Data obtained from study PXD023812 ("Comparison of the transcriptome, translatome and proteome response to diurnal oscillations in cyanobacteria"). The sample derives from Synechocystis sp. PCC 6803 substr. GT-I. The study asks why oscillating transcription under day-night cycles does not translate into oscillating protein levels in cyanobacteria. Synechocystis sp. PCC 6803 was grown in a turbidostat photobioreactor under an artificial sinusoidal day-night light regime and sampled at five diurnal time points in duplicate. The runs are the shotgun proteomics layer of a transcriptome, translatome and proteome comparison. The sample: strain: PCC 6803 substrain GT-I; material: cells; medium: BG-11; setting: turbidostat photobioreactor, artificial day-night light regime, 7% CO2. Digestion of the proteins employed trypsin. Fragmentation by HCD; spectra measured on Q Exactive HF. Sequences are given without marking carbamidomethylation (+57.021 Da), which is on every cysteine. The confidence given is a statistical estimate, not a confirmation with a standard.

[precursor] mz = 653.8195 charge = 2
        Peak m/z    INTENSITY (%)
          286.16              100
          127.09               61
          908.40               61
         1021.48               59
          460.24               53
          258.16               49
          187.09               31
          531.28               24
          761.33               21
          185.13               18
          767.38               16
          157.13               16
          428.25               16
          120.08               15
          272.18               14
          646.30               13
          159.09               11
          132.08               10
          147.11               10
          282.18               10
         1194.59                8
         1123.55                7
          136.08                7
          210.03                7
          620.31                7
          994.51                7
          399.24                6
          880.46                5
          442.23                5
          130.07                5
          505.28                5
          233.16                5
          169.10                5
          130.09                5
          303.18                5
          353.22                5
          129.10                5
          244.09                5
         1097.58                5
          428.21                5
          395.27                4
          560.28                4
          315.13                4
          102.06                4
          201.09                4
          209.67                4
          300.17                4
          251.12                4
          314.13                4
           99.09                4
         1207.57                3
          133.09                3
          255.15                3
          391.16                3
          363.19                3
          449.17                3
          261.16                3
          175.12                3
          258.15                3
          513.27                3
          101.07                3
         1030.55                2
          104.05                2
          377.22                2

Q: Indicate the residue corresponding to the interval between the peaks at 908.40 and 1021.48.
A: The interval measures 113.08 and matches leucine or isoleucine (L/I), residue mass 113.08.

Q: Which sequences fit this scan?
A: VWIFDDAPSEK, probability 99%

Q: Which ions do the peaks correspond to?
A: E immonium at 102.06, F immonium at 120.08, y1-H2O at 129.10, y1-NH3 at 130.09, y1 at 147.11, W immonium at 159.09, internal AP at 169.10, internal IF-CO at 233.16, y2-H2O at 258.15, a2 at 258.16, internal IF at 261.16, internal WI-CO at 272.18, b2 at 286.16, internal WI at 300.17, internal PSE at 314.13, y3 at 363.19, b3 at 399.24, y4-H2O at 442.23, internal FDDA at 449.17, y4 at 460.24, y5-H2O at 513.27, y5 at 531.28, y6 at 646.30, y7 at 761.33, y8 at 908.40, y9 at 1021.48, y10 at 1207.57

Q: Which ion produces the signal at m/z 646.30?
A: mz=646.30; ion=y6; description=the last 6 residues (DAPSEK), charge 1+